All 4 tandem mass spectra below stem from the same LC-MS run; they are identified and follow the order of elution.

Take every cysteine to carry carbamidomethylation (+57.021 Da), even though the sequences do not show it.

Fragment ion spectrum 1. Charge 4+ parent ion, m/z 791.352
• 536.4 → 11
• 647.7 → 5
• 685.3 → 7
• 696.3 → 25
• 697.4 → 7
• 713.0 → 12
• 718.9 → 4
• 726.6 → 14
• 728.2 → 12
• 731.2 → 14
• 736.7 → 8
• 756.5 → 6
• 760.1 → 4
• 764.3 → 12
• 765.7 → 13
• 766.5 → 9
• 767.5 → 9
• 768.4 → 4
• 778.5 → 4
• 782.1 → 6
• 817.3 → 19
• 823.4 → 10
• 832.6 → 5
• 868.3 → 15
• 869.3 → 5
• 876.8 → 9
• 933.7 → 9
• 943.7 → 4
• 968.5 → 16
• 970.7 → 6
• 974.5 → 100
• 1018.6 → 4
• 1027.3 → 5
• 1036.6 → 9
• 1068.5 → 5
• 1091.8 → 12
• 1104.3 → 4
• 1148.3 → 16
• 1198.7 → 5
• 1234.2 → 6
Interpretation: LEPVDFEKDDDTNHHIEFITACSNCR
Confidence: strong, 90%
Could also be: nothing close
Molecular formula: C133H200N38O48S2
Monoisotopic mass: 3161.3819 Da
Intensity explained: 55%
Taxon: Saccharomyces cerevisiae
Observed mass: 3161.379 Da
Fragment assignments: 696.3 (y_5), 868.3 (y_7 +TA), 778.5 (y_19+++), 974.5 (y_24+++), 1091.8 (b_18++), 728.2 (b_18+++), 1148.3 (b_19++ +I), 1198.7 (b_20++ +T), 1234.2 (b_21++ +A), 876.8 (b_22+++ +C), 1036.6 (y_17-H2O++), 536.4 (y_4 or b_5-H2O), 823.4 (y_13++ or b_21+++), 697.4 (y_5 13C), 869.3 (y_7 13C)

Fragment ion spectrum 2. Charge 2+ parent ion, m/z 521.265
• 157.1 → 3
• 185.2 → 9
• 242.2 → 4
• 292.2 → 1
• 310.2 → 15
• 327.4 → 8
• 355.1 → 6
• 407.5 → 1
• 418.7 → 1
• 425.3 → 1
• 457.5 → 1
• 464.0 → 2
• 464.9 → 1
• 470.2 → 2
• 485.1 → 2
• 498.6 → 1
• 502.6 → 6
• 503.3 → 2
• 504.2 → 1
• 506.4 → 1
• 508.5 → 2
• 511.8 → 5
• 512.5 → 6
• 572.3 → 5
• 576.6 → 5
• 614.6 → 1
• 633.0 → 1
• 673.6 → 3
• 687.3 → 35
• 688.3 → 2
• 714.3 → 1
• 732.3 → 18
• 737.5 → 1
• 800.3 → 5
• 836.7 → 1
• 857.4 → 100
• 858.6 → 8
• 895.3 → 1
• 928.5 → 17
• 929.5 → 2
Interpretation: IAGIDFDYK
Confidence: very strong, 99%
Could also be: nothing close
Molecular formula: C49H72N10O15
Monoisotopic mass: 1040.5179 Da
Intensity explained: 84%
Taxon: Saccharomyces cerevisiae
Observed mass: 1040.515 Da
Fragment assignments: 310.2 (y_2 +YK), 572.3 (y_4 +FD), 687.3 (y_5 +D), 800.3 (y_6 +I), 857.4 (y_7 +G), 928.5 (y_8 +A), 185.2 (b_2 +IA), 242.2 (b_3 +G), 355.1 (b_4 +I), 470.2 (b_5 +D), 732.3 (b_7 +FD), 157.1 (a_2), 327.4 (a_4), 512.5 (precursor-H2O++), 688.3 (y_5 13C), 858.6 (y_7 13C), 929.5 (y_8 13C)

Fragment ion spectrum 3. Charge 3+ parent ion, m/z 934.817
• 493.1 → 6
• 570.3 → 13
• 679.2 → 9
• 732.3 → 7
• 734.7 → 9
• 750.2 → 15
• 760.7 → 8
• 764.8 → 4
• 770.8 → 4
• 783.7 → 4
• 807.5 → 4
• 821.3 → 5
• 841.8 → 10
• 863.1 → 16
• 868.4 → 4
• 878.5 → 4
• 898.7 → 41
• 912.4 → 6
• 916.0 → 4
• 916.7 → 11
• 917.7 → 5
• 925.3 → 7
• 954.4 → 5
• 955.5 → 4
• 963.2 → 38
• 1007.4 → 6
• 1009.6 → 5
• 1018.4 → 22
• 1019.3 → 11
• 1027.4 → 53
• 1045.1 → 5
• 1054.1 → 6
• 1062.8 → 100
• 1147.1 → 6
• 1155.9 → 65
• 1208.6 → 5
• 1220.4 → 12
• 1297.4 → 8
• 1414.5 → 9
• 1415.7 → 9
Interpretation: DTFEWAQENDVPVIVVSSGMKPIIK
Confidence: strong, 90%
Could also be: nothing close
Molecular formula: C127H200N30O39S
Monoisotopic mass: 2801.4310 Da
Intensity explained: 76%
Taxon: Saccharomyces cerevisiae
Observed mass: 2801.429 Da
Fragment assignments: 734.7 (y_14++), 841.8 (y_16++ +DV), 898.7 (y_17++ +N), 963.2 (y_18++ +E), 1027.4 (y_19++ +Q), 1062.8 (y_20++ +A), 1155.9 (y_21++ +W), 1220.4 (y_22++ +E), 863.1 (y_23+++ +F), 493.1 (b_4), 679.2 (b_5 +W), 750.2 (b_6 +A), 878.5 (b_7 +Q), 1007.4 (b_8 +E), 732.3 (b_6-H2O), 1414.5 (b_12-H2O), 1018.4 (y_19-H2O++ or y_19-NH3++), 1415.7 (b_12-H2O 13C)

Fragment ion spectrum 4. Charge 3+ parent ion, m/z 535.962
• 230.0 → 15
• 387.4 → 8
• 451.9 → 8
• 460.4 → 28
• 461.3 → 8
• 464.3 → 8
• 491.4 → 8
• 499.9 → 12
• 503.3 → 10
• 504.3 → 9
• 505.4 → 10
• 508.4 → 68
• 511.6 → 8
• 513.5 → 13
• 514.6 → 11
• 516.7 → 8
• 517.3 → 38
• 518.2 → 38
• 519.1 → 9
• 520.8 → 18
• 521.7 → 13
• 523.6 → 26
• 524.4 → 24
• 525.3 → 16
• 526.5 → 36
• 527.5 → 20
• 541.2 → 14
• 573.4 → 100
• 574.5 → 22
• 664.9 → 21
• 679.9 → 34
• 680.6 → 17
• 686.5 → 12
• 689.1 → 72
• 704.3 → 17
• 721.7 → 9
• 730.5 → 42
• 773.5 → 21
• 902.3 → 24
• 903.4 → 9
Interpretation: NDPTLYESIISLLK
Confidence: very strong, 99%
Could also be: nothing close
Molecular formula: C73H120N16O24
Monoisotopic mass: 1604.8661 Da
Intensity explained: 60%
Taxon: Saccharomyces cerevisiae
Observed mass: 1604.864 Da
Fragment assignments: 460.4 (y_4), 573.4 (y_5 +I), 686.5 (y_6 +I), 773.5 (y_7 +S), 387.4 (y_7++), 689.1 (y_12++), 230.0 (b_2 +ND), 541.2 (b_5 +PTL), 704.3 (b_6 +Y), 517.3 (b_9++ +ESI), 730.5 (b_13++), 679.9 (y_12-H2O++), 508.4 (b_9-H2O++), 664.9 (b_12-H2O++), 451.9 (y_8++ or b_8-H2O++), 461.3 (y_4 13C), 574.5 (y_5 13C)

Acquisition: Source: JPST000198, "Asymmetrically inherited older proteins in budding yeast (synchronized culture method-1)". Species of origin: Saccharomyces cerevisiae. The study looks for older proteins that are asymmetrically kept by budding yeast mother cells during division. Cells were synchronized in G1 with alpha-factor mating pheromone, then grown through one cycle while newly made proteins were labelled with a stable isotope amino acid. Mother and daughter cells were then separated and analysed in three datasets, each split into fractions. Conditions of this sample: material: daughter cells; treatment: alpha-factor synchronization; time: one cell cycle after G1 release; fraction: fraction 3. Proteins were cut into peptides with trypsin. Mass spectrometer used: LTQ Orbitrap. Expect fragment mass errors of up to 0.5 m/z.